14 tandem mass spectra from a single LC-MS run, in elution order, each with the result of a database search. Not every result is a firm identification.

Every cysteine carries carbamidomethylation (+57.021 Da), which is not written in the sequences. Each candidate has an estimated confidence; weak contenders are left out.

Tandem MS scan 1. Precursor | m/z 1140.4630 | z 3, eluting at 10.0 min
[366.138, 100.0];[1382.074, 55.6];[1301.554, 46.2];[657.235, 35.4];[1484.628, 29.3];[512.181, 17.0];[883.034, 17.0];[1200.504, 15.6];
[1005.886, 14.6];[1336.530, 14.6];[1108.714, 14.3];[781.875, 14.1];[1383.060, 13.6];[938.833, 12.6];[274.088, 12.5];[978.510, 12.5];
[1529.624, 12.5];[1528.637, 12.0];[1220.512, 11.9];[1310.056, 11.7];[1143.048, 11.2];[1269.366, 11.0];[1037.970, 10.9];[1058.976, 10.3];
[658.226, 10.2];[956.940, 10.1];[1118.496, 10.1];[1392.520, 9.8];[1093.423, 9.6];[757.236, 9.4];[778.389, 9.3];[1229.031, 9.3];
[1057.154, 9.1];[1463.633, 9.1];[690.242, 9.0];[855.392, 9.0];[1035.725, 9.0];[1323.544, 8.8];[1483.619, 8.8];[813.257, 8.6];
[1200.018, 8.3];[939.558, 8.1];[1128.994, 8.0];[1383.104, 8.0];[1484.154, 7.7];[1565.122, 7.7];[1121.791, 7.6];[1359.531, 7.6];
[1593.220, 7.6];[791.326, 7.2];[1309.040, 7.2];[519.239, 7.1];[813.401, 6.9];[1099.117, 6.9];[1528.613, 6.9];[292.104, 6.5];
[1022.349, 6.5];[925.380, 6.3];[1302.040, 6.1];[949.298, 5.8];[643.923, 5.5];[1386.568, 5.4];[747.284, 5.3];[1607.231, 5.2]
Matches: unidentified

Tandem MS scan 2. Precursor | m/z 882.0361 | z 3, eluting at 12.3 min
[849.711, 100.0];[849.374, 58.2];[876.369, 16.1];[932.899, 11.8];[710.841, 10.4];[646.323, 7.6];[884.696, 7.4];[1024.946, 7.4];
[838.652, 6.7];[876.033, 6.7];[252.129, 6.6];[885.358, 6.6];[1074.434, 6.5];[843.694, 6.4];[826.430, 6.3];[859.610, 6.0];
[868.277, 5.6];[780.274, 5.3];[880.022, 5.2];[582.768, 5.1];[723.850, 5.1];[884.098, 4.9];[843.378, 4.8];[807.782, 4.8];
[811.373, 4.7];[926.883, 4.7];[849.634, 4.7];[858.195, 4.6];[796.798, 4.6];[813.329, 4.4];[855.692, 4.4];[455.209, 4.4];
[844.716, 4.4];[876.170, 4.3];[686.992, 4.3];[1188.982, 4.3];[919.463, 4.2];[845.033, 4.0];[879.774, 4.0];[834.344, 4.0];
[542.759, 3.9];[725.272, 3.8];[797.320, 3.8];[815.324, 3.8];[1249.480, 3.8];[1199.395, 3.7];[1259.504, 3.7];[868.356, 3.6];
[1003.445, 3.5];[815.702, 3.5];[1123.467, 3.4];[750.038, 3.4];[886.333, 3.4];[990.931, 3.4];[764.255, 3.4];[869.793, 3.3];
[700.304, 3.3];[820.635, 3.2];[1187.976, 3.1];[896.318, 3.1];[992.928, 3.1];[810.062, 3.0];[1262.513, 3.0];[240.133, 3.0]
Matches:
1) MSCVARSGGAGGGACGFRSGAGSFGS(ph)R: doubtful
2) MSCVARSGGAGGGACGFRSGAGS(ph)FGSR: doubtful
3) MSCVARSGGAGGGACGFRS(ph)GAGSFGSR: doubtful
The site of the modification is ambiguous.
Fragment annotation under the best match: y16-NH3²⁺ at 797.320; y17²⁺ at 834.344; b8 at 849.374; precursor-H2O³⁺ at 876.033; precursor-NH3³⁺ at 876.369; y20²⁺ at 926.883; b12-NH3 at 1074.434; b24²⁺ at 1123.467

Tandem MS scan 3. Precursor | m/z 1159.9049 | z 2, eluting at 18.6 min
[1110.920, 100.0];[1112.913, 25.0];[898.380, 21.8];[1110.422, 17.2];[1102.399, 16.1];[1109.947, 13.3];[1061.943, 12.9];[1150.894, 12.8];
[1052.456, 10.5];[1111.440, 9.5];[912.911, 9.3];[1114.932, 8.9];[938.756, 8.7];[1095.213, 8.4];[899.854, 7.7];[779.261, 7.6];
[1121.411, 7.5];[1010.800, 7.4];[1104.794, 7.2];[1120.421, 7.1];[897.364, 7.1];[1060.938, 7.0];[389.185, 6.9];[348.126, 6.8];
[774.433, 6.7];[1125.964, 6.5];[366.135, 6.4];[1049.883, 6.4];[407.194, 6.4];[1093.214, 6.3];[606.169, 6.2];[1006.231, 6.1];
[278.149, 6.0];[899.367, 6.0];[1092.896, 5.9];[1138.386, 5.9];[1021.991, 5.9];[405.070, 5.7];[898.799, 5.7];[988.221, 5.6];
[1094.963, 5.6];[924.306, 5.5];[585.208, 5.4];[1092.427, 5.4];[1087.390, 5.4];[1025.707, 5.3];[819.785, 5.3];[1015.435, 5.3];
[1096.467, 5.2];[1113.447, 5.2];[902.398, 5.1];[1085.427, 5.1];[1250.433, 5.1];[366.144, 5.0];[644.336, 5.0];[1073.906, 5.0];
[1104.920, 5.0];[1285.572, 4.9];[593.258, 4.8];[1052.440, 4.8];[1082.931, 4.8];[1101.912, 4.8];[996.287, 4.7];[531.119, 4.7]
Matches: not identified

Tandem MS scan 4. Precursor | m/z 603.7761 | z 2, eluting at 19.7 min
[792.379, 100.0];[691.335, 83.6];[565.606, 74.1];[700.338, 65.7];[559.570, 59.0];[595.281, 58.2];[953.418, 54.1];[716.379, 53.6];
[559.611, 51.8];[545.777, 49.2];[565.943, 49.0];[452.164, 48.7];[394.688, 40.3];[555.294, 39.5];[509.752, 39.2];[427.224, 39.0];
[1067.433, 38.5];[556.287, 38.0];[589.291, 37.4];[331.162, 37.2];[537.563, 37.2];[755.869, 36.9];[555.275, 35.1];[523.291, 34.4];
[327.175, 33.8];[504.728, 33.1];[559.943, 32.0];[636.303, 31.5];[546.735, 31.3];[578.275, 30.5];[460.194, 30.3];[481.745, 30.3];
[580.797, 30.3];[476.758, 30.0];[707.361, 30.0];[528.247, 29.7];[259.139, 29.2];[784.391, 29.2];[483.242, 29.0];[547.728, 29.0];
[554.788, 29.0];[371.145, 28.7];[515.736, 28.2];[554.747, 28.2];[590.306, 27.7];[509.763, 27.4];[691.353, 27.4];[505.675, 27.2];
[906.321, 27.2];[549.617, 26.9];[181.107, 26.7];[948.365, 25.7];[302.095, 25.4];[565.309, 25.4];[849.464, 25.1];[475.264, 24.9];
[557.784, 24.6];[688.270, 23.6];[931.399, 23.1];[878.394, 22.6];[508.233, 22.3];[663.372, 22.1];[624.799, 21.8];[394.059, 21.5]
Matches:
1) DADLTDTAQTR: leaning
Fragment annotation: y2-NH3 at 259.139; b3 at 302.095; y4 at 475.264; precursor-NH3²⁺ at 595.281; y6 at 691.335; y7 at 792.379; b9 at 931.399

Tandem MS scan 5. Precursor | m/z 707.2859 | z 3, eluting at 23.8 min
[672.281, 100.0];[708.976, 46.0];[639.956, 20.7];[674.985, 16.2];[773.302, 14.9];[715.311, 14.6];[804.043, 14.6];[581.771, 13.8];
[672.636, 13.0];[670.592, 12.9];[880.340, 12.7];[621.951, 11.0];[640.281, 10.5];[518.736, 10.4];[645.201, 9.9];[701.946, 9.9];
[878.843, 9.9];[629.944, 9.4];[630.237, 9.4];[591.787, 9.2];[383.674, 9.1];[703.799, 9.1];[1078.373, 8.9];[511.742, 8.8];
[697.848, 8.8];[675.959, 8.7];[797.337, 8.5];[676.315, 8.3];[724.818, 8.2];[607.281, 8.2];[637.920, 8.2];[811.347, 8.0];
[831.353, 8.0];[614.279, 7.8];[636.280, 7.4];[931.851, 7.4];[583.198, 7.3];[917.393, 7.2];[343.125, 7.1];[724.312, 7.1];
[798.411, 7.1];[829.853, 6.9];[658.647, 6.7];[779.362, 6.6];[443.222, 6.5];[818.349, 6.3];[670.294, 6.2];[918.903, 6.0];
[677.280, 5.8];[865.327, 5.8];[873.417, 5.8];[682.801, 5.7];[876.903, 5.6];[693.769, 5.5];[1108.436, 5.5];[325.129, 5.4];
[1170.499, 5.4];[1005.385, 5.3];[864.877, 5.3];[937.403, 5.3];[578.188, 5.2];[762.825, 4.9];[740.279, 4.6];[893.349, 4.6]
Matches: no reliable match

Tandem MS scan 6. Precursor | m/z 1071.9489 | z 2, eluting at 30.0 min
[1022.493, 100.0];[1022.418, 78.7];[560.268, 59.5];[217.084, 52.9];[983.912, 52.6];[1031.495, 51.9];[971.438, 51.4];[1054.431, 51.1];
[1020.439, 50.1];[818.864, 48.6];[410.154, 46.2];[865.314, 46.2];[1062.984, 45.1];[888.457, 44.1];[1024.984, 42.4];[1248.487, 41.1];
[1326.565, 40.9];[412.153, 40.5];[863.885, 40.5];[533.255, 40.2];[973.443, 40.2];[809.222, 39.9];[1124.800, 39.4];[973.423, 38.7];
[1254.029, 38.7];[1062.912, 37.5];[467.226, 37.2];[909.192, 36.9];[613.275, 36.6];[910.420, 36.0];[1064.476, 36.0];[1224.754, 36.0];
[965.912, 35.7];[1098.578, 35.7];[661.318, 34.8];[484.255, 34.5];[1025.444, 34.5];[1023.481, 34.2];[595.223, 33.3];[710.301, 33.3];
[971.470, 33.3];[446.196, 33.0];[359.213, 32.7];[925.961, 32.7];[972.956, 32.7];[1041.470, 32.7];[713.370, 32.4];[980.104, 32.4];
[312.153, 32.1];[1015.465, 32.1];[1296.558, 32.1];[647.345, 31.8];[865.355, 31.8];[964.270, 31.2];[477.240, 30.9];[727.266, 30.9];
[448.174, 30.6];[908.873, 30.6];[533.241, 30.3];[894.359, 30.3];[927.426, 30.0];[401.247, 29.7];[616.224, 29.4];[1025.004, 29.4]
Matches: no peptide assigned

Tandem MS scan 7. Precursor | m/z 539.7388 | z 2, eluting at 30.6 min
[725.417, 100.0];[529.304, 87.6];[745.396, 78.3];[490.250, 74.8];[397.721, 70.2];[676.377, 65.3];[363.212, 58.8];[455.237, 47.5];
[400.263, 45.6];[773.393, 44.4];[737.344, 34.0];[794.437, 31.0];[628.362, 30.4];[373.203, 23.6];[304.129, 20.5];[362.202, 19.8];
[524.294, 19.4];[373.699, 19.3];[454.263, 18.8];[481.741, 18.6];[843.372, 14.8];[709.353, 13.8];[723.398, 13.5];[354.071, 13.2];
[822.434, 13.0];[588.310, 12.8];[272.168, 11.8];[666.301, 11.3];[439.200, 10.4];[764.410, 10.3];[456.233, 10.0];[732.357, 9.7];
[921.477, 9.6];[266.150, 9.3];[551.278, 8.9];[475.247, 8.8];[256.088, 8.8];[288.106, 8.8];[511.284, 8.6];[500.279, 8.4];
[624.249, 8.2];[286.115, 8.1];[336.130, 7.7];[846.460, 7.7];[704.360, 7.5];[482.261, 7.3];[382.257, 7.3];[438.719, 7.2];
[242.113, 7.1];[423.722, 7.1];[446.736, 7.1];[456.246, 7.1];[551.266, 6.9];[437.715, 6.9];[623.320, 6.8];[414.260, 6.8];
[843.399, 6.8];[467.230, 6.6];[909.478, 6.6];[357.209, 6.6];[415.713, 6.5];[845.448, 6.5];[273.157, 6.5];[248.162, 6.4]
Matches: none found

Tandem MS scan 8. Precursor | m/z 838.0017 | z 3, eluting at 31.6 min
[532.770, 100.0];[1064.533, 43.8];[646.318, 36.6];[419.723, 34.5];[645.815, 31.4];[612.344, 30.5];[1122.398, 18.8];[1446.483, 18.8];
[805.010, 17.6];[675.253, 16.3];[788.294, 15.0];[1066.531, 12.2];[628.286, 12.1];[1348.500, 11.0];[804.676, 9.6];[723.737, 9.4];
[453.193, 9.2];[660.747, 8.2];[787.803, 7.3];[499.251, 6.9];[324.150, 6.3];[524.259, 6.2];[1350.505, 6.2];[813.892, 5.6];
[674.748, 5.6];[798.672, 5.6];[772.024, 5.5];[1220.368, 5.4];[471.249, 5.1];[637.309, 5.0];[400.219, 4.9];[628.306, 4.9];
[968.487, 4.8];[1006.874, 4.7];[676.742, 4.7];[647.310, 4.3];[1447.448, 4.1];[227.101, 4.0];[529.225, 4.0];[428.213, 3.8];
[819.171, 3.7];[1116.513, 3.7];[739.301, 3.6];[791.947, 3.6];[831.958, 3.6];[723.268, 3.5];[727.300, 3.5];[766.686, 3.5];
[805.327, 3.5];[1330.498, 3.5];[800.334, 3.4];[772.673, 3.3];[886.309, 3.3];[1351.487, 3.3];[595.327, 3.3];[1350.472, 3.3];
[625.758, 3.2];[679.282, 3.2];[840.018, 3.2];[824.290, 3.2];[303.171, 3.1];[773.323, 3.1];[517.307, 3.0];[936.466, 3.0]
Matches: no reliable match

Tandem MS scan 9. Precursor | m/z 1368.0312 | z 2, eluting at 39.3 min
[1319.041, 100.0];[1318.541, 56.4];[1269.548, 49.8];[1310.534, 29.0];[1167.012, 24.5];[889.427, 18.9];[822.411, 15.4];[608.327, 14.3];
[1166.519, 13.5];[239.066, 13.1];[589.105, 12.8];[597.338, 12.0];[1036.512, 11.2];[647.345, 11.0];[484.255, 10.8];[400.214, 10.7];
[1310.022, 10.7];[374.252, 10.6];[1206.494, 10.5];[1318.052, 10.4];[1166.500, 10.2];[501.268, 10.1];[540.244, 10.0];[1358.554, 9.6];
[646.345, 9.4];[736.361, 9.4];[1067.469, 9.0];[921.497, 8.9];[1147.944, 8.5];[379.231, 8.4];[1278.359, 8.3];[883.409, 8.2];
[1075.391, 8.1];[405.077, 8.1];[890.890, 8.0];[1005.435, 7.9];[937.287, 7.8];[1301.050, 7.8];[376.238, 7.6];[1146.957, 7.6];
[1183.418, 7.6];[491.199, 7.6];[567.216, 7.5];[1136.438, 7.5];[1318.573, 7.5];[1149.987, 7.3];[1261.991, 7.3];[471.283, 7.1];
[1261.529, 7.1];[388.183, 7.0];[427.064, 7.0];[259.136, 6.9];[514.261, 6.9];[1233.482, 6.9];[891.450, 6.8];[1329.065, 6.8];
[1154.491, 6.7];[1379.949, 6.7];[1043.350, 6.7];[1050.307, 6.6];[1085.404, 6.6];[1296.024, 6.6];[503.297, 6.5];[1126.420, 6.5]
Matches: no reliable match

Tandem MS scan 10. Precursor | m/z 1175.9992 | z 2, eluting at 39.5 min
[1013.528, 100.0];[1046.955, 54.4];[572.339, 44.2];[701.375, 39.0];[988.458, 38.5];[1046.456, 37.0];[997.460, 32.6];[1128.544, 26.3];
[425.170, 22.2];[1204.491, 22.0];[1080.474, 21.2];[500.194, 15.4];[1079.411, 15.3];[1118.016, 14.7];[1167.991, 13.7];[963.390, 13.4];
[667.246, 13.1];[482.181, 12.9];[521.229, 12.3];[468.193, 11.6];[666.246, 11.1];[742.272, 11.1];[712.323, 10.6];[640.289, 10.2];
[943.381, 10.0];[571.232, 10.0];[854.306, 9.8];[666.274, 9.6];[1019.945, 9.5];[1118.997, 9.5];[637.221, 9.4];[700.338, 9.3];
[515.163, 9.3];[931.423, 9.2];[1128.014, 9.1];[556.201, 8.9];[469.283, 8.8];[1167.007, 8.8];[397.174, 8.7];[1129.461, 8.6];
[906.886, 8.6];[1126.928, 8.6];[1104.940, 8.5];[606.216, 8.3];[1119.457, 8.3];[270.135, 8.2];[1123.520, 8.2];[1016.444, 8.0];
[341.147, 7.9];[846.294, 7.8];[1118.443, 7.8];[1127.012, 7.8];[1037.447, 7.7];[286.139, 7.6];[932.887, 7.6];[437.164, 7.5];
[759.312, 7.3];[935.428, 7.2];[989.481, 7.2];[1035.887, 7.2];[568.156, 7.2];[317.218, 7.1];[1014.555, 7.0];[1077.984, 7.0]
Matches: no peptide assigned

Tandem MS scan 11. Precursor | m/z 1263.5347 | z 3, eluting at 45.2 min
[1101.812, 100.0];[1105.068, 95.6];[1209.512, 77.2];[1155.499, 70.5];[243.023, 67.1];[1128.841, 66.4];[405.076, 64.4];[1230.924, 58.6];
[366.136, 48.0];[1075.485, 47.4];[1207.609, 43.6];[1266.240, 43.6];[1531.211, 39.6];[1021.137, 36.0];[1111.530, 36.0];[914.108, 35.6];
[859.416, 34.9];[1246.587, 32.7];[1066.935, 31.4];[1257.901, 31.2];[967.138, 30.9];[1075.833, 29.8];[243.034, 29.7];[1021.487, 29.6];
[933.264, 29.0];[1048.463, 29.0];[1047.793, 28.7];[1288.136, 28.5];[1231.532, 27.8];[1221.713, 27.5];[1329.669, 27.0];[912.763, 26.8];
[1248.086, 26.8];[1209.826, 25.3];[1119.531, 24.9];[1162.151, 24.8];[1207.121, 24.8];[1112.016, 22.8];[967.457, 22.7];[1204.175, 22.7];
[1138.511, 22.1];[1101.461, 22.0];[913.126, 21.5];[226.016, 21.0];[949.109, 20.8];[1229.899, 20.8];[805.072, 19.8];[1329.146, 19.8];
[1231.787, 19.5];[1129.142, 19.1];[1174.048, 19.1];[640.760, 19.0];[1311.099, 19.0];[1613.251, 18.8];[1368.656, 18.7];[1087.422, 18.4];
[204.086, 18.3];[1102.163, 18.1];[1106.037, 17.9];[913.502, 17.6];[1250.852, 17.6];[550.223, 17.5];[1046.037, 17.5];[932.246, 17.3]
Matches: no reliable match

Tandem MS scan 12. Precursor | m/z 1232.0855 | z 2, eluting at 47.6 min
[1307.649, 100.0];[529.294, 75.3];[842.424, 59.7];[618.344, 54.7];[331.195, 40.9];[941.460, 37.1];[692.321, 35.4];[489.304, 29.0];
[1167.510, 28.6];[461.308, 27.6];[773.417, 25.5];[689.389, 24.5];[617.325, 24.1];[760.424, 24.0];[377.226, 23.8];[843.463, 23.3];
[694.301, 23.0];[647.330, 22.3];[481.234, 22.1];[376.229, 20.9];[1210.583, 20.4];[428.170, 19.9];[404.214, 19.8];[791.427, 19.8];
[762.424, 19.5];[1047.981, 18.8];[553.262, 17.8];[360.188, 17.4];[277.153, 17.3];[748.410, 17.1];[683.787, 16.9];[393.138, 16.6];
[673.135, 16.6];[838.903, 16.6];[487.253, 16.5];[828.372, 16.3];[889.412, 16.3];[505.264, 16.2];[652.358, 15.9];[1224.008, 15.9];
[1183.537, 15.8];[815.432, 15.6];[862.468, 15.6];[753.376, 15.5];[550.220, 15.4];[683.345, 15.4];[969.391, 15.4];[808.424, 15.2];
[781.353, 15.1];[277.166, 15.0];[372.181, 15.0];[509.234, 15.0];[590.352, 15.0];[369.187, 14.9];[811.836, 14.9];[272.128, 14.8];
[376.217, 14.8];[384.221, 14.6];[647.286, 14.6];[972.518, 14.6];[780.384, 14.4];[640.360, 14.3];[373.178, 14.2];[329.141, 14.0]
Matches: unknown

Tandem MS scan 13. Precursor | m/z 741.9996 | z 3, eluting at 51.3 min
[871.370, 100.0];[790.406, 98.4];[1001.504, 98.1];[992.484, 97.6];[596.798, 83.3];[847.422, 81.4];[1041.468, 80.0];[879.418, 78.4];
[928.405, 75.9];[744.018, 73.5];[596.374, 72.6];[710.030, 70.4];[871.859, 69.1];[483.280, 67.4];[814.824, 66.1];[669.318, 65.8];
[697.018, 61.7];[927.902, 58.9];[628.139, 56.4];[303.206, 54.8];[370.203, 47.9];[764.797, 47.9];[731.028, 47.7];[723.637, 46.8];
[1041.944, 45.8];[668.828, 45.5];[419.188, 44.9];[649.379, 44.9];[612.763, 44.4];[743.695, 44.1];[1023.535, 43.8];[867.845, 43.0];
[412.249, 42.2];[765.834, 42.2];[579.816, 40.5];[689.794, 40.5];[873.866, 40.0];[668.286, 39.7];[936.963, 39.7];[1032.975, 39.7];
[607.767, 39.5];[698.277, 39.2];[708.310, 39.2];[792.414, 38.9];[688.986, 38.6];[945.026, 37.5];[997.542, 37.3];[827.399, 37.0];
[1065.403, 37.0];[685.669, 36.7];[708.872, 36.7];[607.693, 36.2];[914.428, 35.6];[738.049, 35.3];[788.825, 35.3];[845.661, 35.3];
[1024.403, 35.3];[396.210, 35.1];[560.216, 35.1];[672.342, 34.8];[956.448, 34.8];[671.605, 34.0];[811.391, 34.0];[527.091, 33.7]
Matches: no confident match

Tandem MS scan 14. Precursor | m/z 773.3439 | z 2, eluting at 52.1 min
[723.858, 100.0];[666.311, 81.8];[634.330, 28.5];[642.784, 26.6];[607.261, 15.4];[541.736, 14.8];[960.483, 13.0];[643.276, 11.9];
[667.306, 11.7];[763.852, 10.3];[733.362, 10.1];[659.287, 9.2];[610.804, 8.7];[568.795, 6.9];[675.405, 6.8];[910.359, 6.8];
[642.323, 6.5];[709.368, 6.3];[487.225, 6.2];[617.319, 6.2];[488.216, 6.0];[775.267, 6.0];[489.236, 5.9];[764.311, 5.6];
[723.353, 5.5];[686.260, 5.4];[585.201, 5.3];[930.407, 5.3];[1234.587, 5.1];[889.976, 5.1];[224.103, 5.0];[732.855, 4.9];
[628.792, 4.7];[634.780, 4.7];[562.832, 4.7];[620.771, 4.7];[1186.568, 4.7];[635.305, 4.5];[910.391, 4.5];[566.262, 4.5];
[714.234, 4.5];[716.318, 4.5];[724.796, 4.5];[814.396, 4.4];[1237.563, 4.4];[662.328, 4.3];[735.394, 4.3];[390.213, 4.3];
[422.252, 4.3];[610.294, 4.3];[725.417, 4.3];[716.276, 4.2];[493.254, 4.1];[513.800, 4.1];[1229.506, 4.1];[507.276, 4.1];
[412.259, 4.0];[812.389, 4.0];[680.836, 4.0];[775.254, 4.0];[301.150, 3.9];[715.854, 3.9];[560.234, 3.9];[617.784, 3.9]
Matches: unknown

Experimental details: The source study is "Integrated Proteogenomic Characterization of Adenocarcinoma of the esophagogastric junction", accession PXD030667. The sample material stems from Homo sapiens. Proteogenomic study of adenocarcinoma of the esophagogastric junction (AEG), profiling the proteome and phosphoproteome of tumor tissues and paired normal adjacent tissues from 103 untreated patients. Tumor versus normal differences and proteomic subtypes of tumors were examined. The digestion used trypsin. For these measurements the instrument was autoflex.